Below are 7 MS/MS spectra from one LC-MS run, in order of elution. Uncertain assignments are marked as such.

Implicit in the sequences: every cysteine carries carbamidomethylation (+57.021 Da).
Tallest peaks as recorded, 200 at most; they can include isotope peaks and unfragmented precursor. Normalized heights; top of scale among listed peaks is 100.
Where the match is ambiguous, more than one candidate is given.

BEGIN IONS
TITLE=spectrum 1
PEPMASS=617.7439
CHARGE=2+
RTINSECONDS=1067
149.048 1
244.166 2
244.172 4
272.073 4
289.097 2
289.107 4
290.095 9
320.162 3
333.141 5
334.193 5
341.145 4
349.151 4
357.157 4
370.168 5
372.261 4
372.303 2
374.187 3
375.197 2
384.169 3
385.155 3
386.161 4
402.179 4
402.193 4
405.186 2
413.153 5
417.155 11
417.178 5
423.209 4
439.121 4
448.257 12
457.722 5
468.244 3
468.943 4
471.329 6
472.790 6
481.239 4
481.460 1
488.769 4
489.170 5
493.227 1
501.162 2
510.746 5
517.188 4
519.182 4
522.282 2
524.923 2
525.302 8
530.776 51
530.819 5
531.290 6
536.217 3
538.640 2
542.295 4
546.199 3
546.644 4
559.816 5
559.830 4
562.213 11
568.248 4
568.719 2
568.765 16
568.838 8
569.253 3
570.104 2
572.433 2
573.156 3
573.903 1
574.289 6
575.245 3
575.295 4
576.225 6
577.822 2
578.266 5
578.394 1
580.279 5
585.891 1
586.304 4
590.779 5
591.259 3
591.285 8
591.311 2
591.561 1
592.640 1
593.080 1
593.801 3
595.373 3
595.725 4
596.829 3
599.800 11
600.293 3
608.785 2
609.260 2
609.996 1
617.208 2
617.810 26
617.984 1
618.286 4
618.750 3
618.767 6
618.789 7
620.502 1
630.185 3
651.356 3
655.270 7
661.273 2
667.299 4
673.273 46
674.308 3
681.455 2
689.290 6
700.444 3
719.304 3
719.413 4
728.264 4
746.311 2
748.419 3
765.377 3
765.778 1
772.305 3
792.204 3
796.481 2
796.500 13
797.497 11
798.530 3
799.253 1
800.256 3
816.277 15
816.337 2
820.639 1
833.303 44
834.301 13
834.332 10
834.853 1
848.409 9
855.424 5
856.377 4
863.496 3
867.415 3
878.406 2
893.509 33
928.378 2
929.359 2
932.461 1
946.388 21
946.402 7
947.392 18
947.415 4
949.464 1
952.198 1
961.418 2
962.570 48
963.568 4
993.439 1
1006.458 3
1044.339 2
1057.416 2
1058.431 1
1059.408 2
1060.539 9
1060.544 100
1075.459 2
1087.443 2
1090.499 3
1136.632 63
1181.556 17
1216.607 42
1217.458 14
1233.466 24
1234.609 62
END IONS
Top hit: CQICPY[Phospho]ASR - 0.55; else CQICPYAS[Phospho]R - 0.20; else CQLCPYAS[Phospho]R - 0.20
Ion assignments under the best match: 272.073 b2-NH3, 289.097 b2, 374.187 a3, 384.169 b3-H2O, 385.155 b3-NH3, 402.179 b3, 417.155 y6^2, 562.213 b4, 576.225 y4, 673.273 y5, 816.277 y6-NH3, 833.303 y6, 834.301 y6+i, 928.378 y7-H2O, 929.359 y7-NH3, 946.388 y7, 947.392 y7+i, 1057.416 y8-NH3

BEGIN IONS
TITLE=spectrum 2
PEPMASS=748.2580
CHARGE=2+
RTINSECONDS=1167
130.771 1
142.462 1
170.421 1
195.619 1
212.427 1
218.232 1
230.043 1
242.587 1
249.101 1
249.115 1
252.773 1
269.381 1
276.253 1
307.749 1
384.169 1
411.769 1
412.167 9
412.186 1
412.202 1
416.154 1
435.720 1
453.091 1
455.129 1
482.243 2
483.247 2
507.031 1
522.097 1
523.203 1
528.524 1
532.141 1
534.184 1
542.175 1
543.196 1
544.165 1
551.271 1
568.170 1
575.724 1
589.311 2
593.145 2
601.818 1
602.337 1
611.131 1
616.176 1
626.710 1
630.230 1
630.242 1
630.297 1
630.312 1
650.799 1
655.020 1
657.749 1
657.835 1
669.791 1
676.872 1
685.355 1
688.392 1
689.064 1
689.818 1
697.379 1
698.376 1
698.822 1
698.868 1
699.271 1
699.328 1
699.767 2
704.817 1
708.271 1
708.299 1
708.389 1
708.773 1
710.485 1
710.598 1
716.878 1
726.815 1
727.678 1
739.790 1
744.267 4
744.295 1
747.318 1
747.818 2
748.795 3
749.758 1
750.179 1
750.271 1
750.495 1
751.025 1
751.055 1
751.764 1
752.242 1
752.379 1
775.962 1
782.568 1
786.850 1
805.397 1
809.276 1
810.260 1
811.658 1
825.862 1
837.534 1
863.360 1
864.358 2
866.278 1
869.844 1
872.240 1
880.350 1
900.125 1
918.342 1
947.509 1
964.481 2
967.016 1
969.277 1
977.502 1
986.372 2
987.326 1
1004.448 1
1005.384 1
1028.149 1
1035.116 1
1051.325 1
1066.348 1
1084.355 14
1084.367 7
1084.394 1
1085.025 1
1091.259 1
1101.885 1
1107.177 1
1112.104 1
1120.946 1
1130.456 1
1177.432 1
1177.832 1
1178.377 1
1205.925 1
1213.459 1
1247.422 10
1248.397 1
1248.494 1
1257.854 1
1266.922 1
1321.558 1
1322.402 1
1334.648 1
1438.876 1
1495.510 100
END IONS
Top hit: [Gln->pyro-Glu]-QHYPY[Phospho]GGPY[Phospho]DR - 0.90
Ion assignments: 249.101 b2, 384.169 a3, 412.167 b3, 630.230 y4, 699.271 prec-H3PO4^2, 699.767 prec-H3PO4^2+i, 744.267 y6, 752.242 b5, 809.276 b6, 866.278 b7, 987.326 y7, 1066.348 y8-H2O, 1084.355 y8, 1247.422 y9

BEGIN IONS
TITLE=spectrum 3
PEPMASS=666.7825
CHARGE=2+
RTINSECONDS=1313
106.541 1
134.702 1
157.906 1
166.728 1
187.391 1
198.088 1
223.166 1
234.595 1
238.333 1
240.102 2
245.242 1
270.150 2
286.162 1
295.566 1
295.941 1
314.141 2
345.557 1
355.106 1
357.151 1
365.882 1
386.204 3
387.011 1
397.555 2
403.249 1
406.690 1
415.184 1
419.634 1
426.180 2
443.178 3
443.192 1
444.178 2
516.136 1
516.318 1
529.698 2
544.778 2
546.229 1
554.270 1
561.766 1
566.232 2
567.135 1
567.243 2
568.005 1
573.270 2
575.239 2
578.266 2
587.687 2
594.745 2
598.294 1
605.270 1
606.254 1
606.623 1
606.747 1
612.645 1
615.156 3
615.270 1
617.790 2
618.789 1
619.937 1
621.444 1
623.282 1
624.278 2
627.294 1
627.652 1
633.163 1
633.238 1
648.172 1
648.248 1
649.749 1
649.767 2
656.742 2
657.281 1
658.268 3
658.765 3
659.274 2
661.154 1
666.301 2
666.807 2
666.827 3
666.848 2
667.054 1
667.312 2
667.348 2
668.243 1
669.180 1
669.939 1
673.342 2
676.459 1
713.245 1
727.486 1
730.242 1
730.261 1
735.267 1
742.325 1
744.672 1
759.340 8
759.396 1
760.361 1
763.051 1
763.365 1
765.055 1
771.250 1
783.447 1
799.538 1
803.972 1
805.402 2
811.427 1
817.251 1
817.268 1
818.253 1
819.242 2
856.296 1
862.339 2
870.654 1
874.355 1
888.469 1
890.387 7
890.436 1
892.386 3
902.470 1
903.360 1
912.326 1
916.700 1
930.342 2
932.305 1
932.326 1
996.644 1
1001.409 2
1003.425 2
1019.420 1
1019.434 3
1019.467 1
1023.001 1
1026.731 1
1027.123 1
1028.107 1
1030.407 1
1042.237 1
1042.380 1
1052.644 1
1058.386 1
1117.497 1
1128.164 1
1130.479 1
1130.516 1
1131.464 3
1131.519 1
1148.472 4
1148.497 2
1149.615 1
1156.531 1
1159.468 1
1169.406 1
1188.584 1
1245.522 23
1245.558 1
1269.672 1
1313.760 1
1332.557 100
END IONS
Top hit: SPEEMY[Phospho]IQQK - 0.99
Ion assignments: 314.141 b3, 386.204 y3-NH3, 415.184 a4, 443.178 b4, 444.178 b4+i, 516.318 y4, 566.232 y8-NH3^2, 617.790 prec-H3PO4^2, 633.163 internal EEMY[Phospho], 658.268 prec-NH3^2, 658.765 prec-NH3^2+i, 742.325 y5-NH3, 759.340 y5, 817.251 b6, 818.253 b6+i, 890.387 y6, 912.326 b7-H2O, 930.342 b7, 1001.409 y7-H2O, 1019.434 y7, 1058.386 b8, 1130.479 y8-H2O, 1131.464 y8-NH3, 1148.472 y8, 1169.406 b9-NH3, 1245.522 y9, 1332.557 prec

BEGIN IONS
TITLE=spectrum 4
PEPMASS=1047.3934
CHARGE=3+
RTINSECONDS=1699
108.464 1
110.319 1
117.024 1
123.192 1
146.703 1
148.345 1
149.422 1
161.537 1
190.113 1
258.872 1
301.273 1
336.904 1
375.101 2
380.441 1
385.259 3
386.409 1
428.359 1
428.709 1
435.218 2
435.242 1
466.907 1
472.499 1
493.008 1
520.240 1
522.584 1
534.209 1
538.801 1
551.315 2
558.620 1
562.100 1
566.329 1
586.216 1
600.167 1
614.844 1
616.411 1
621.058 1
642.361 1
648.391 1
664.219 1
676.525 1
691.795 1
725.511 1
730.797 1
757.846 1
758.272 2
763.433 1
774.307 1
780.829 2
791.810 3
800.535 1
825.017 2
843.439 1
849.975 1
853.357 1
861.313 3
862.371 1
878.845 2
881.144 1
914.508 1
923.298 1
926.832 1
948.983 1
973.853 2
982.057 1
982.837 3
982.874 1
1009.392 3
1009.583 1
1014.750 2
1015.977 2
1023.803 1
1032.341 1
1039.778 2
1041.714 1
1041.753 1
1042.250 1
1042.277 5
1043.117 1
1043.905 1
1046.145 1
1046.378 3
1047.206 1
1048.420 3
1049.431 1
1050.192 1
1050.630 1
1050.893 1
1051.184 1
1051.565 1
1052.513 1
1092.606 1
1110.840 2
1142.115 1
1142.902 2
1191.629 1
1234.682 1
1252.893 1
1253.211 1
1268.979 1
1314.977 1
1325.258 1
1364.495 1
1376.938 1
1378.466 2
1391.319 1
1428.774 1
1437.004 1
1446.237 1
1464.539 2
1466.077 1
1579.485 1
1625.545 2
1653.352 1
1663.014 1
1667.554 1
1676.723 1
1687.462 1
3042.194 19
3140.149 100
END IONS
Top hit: S[Phospho]QSDLDDQHDYDSVASDEDT[Phospho]DQEPLR - 0.10; else SQS[Phospho]DLDDQHDYDSVASDEDT[Phospho]DQEPLR - 0.10; else S[Phospho]QSDLDDQHDYDSVAS[Phospho]DEDTDQEPLR - 0.05; else SQS[Phospho]DLDDQHDYDSVAS[Phospho]DEDTDQEPLR - 0.05
Same sequence; the site is what is uncertain.
Ion assignments under the best match: 385.259 y3, 642.361 y5, 878.845 y15^2, 1009.392 y17-NH3^2, 1041.714 prec-NH3^3, 1378.466 b23^2, 1667.554 b14-H2O, 3140.149 prec

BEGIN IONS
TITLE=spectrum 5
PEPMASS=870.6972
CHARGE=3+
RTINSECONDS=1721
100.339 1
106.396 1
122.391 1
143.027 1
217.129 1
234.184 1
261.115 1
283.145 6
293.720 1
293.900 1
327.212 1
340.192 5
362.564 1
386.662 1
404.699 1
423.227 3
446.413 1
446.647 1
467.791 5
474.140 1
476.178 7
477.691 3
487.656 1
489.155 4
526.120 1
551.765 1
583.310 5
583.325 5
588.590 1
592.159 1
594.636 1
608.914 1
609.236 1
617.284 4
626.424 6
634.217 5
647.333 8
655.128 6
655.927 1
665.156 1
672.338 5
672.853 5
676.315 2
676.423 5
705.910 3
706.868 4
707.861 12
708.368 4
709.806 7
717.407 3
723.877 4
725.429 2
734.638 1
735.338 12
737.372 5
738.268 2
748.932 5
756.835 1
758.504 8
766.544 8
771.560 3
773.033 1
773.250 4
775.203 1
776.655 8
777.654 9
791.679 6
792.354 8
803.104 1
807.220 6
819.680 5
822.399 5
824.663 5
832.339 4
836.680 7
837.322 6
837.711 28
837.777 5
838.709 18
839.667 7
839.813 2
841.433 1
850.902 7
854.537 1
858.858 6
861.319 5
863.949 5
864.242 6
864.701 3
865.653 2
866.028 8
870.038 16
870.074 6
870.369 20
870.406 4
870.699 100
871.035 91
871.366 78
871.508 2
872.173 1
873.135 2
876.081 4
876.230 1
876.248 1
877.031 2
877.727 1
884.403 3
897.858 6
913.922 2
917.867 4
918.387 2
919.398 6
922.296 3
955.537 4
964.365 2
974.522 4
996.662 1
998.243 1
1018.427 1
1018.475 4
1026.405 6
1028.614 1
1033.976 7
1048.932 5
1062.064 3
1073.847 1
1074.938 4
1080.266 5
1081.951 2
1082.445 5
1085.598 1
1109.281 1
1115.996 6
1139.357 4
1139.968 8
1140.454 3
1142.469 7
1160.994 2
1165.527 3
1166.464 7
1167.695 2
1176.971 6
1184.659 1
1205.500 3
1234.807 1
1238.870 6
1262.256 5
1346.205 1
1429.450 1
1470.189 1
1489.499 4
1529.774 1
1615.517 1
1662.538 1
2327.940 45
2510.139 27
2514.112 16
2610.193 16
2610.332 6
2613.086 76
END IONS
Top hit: GPGAPGLAHLQESQAGS[Phospho]DT[Phospho]DVEEGK - 0.90
Ion assignments: 283.145 b4, 634.217 y11^2, 672.338 b14^2, 676.315 y6, 707.861 b15^2, 708.368 b15^2+i, 864.701 prec-H2O^3, 870.699 prec^3, 871.035 prec^3+i, 871.366 prec^3+2i, 1074.938 b21^2, 1139.357 y9, 2327.940 y21

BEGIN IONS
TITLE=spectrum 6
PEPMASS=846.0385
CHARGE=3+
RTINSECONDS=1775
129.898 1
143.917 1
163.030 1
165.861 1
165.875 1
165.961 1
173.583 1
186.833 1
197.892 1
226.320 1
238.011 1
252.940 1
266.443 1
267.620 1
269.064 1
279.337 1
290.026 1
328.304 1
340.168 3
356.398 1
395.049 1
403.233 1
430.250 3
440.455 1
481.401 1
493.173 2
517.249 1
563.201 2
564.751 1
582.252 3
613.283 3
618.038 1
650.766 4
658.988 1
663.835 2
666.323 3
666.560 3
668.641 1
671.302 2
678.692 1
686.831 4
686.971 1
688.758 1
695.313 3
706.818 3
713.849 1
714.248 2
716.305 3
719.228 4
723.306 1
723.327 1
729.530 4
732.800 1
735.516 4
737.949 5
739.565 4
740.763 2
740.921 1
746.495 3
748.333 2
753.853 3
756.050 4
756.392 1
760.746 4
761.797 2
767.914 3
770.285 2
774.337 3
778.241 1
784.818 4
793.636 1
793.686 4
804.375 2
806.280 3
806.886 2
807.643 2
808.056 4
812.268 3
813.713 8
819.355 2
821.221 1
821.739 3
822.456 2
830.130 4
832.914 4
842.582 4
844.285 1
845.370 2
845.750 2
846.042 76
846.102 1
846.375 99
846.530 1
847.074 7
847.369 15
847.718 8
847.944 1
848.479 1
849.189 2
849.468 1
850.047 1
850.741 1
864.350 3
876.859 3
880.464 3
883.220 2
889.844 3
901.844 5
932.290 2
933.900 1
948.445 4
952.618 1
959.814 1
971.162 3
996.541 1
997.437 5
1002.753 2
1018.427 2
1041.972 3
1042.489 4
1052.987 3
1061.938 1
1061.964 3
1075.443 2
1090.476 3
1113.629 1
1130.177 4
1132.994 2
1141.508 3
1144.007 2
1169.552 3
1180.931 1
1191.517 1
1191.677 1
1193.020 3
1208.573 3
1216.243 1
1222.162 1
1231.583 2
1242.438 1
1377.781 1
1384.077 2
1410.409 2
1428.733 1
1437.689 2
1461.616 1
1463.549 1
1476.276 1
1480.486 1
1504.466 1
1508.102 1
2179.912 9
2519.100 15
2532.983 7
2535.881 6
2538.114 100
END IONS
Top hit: GPTTGEGALDLSDVHS[Phospho]PPKS[Phospho]PEGK - 0.80; else GPTTGEGALDLS[Phospho]DVHSPPKS[Phospho]PEGK - 0.10
Same sequence; the site is what is uncertain.
Ion assignments under the best match: 582.252 b7-H2O, 671.302 b8, 804.375 y7-H2O, 819.355 y14^2, 846.042 prec^3, 846.375 prec^3+i, 876.859 y15^2, 948.445 y18-H3PO4^2, 997.437 y18^2, 1061.964 y19^2, 1090.476 y20^2, 1191.517 y22^2, 2179.912 y20

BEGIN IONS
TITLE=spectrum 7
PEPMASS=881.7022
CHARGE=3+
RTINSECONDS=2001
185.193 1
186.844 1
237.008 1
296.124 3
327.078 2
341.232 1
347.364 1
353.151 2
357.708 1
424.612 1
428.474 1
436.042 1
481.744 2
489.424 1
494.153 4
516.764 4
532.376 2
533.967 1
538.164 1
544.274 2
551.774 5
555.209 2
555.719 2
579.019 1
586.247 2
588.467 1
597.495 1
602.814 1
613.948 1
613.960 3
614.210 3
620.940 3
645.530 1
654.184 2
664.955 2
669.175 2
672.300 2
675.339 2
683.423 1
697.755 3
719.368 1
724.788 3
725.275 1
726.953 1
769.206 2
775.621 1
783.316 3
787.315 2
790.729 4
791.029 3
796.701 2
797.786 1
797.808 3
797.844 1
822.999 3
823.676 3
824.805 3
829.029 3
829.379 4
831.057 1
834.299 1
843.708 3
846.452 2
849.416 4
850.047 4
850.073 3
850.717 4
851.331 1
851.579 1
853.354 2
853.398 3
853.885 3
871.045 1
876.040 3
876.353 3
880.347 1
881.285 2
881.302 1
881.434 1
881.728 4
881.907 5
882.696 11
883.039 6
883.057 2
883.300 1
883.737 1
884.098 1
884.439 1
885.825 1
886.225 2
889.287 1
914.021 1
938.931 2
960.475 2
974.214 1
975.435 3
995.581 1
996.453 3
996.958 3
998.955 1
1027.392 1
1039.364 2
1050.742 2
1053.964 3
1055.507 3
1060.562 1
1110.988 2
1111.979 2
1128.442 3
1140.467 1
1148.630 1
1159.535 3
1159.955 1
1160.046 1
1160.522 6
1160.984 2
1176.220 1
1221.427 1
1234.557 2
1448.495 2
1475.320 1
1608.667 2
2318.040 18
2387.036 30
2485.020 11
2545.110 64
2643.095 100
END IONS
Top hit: SAS[Phospho]PDDDLGSSNWEAADLGNEERK - 0.75; else S[Phospho]ASPDDDLGSSNWEAADLGNEERK - 0.15
Same sequence; the site is what is uncertain.
Ion assignments under the best match: 538.164 b5, 544.274 y4-NH3, 551.774 y10^2, 555.209 b6-H3PO4, 675.339 y5, 783.316 b8-H3PO4, 853.398 y15^2, 876.040 prec-NH3^3, 960.475 y8, 1110.988 y20^2, 1128.442 b12-H3PO4, 1159.535 y21^2, 1160.046 y21^2+i, 2318.040 y21, 2387.036 y22-H3PO4, 2485.020 y22, 2643.095 prec

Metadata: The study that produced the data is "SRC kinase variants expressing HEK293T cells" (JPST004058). Biological source: Homo sapiens. Sample conditions: strain: HEK293T; material: cell lysate; extract: TiO2 phosphopeptide enrichment. The enzyme used for digestion was trypsin.